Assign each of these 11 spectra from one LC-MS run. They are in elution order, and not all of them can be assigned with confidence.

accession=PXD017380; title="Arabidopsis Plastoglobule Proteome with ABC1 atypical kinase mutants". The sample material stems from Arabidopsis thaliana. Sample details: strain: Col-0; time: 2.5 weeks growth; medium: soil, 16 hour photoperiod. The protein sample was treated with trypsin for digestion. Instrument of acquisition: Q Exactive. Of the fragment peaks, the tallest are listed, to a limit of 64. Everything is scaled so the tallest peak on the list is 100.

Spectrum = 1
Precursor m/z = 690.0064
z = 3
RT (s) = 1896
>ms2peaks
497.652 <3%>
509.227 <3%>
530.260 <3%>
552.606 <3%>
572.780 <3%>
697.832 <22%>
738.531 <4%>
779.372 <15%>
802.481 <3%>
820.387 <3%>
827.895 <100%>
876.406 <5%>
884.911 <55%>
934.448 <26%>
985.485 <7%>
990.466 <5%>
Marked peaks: y4 530.260, y9^2+ 572.780, y11^2+ 697.832, y12^2+ 779.372, y13^2+ 827.895, y14-NH3^2+ 876.406, y14^2+ 884.911, y15^2+ 934.448
Putative peptide: VTVNPYSYTEEVRPEER
Confidence: 0.90
Explained intensity: 88%; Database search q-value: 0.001; Measured neutral mass: 2066.997 Da

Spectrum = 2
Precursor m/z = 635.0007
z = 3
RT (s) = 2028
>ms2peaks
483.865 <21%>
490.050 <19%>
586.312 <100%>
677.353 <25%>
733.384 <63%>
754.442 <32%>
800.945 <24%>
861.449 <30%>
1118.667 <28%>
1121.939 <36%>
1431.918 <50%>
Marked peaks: y4 586.312, y5 733.384, b7 754.442, y13^2+ 800.945, y6 861.449
Putative peptide: STNKPLINSSQFPWQR
Confidence: 0.90
Explained intensity: 58%; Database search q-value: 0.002; From protein: Lipoxygenase 6, chloroplastic (LOX6, Q9CAG3); Measured neutral mass: 1901.980 Da

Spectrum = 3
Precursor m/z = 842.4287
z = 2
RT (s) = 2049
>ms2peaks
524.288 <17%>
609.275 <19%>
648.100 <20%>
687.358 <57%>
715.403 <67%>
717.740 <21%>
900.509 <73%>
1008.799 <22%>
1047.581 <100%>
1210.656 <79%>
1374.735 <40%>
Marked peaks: y10^2+ 524.288, y12^2+ 687.358, y7 715.403, y9 900.509, y10 1047.581, y11 1210.656
Putative peptide: FYYYFGKPIETAGK
Confidence: 0.90
Explained intensity: 76%; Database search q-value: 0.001; Measured neutral mass: 1682.843 Da

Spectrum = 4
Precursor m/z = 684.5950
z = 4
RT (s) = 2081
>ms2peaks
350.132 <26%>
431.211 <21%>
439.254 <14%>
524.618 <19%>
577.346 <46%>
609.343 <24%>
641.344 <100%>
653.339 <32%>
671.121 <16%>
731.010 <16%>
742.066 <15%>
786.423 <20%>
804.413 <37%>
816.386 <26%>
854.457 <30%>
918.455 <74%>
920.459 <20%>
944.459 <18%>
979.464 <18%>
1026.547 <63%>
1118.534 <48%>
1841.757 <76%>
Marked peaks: b3 350.132, y3 431.211, int. PLLD 439.254, y5-CH4SO 577.346, y5 641.344, y6 804.413, y7-CH4SO 854.457, y7 918.455
Putative peptide: GEYYSNRPPTPLLDTINYPIHM[Oxidation]K
Confidence: 0.60
Measured neutral mass: 2734.351 Da

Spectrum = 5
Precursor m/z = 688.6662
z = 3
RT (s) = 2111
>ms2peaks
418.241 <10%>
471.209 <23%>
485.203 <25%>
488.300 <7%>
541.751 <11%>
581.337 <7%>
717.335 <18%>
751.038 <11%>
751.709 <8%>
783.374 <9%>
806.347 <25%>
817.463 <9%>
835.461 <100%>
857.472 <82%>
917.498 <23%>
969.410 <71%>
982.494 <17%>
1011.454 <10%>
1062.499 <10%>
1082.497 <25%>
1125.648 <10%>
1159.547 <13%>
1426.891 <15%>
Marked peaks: b8^2+ 485.203, b9^2+ 541.751, b7 806.347, y7 835.461, b8 969.410, y8 982.494, b9 1082.497
Putative peptide: SHDHITDYIM[Oxidation]PTTFELK
Confidence: 0.90
Explained intensity: 51%; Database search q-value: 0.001; Measured neutral mass: 2062.977 Da

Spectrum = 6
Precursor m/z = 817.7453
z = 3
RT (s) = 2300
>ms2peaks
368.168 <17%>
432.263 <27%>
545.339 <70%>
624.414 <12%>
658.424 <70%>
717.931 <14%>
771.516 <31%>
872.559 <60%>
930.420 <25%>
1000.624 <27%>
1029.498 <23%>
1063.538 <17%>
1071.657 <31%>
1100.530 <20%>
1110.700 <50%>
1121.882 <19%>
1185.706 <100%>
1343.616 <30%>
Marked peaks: y4 432.263, y5 545.339, y6 658.424, y7 771.516, y8 872.559, y9 1000.624, y10 1071.657, y11 1185.706
Putative peptide: SASASANSQM[Oxidation]DTVNAQTLILLSGR
Confidence: 0.90
Explained intensity: 65%; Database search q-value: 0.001; Measured neutral mass: 2450.214 Da

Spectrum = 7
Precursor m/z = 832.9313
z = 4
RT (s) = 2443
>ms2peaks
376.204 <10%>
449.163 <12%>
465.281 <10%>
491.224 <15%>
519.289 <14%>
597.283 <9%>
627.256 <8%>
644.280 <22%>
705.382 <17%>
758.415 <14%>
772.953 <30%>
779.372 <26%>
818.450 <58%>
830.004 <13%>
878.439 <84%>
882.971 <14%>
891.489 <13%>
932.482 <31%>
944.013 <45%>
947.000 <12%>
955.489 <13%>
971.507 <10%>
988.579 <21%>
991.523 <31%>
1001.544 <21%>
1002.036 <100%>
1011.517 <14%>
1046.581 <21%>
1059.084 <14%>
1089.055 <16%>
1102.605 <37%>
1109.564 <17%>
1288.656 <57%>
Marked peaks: -
Putative peptide: unassigned
Measured neutral mass: 3327.696 Da

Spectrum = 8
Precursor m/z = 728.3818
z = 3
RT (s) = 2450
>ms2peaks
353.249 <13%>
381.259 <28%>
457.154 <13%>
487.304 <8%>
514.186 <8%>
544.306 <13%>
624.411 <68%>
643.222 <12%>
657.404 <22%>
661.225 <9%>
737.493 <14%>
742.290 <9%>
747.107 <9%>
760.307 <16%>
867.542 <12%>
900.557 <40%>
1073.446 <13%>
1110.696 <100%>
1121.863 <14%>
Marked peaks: b4-H2O 457.154, b5-H2O 514.186, y6 624.411, b6-H2O 643.222, b6 661.225, y7 737.493, b7-H2O 742.290, b7 760.307, y8 900.557, b10 1073.446, y10 1110.696
Putative peptide: EESEGEVANQPLYLPGLIPK
Confidence: 0.90
Explained intensity: 72%; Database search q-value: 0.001; From protein: Phytyl ester synthase 1, chloroplastic (PES1, Q9ZVN2); Measured neutral mass: 2182.124 Da

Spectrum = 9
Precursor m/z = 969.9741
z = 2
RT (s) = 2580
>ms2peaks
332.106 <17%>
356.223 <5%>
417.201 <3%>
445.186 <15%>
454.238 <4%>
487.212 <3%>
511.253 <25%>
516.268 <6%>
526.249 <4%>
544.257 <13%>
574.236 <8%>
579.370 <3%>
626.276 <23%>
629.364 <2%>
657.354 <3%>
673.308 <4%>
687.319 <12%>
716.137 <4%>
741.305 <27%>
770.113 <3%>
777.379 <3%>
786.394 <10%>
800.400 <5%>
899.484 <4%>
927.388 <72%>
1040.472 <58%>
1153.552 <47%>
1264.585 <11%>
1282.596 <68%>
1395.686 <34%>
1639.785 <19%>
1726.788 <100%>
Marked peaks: y4 454.238, y5 511.253, a5 516.268, b5-H2O 526.249, b5 544.257, y6 626.276, b6 657.354, y7 741.305, b7 786.394, b8 899.484, y8 927.388, y9 1040.472, y10 1153.552, y11-H2O 1264.585, y11 1282.596, y12 1395.686, y15 1726.788
Putative peptide: IVSDEIELLWDDGYGSK
Confidence: 0.99
Explained intensity: 83%; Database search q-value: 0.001; From protein: Phytyl ester synthase 1, chloroplastic (PES1, Q9ZVN2); Measured neutral mass: 1937.934 Da

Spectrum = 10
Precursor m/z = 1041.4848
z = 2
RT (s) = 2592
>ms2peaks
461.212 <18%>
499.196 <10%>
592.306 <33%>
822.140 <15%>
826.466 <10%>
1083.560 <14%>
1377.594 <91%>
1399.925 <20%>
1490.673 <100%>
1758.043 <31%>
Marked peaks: y5 592.306, b12 1377.594, b13 1490.673
Putative peptide: MLYQASHGWSSEIPTFDL
Confidence: 0.60
Measured neutral mass: 2080.955 Da

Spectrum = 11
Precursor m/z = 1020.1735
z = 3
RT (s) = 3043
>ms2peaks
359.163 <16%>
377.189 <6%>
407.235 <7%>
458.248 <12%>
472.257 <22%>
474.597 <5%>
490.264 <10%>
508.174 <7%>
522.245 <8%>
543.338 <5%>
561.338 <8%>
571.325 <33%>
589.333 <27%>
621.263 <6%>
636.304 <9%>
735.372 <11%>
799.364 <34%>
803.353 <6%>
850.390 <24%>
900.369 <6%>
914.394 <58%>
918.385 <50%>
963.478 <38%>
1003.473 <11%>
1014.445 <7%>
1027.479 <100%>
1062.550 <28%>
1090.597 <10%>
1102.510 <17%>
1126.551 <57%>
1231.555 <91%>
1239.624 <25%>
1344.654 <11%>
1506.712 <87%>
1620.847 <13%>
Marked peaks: b4 377.189, y3 407.235, b5-H2O 472.257, b5 490.264, a6 561.338, b6-H2O 571.325, b6 589.333, y5 636.304, y6-CH4SO 735.372, y6 799.364, y7-CH4SO 850.390, y7 914.394, y8-CH4SO 963.478, y8 1027.479, y9-CH4SO 1062.550, b11 1090.597, y9 1126.551, y10 1239.624, b15 1506.712
Putative peptide: FGATIVPFGTVGEDDIAELVLDYNDLM[Oxidation]K
Confidence: 0.90
Explained intensity: 69%; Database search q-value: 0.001; From protein: Phytyl ester synthase 1, chloroplastic (PES1, Q9ZVN2); Measured neutral mass: 3057.499 Da